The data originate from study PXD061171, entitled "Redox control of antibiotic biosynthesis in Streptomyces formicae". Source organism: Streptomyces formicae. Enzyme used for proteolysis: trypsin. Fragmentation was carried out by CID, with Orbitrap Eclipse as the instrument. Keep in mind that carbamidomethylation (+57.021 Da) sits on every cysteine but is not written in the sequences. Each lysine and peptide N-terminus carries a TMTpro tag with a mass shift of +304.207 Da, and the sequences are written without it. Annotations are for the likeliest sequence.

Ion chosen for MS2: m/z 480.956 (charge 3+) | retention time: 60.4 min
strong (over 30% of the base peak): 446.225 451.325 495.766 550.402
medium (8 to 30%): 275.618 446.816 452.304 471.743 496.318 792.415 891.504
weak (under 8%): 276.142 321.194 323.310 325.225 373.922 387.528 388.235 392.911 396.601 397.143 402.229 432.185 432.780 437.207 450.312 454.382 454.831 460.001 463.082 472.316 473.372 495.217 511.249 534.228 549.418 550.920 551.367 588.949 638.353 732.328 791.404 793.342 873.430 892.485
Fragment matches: 451.325 y1 +K, 550.402 y2 +V, 325.225 y3^2 +V, 792.415 b5, 891.504 b6 +V, 873.430 b6-H2O
Peptide: SLDGDVVK (confidence 90%)
Elemental formula: C51[13C]14H111N11[15N]4O20
Calculated mass: 1439.8481 Da
Share of listed intensity explained: 36%
Bond coverage: 3 of 7
Observed mass: 1439.846 Da
Stretches of unproven order: S1-D5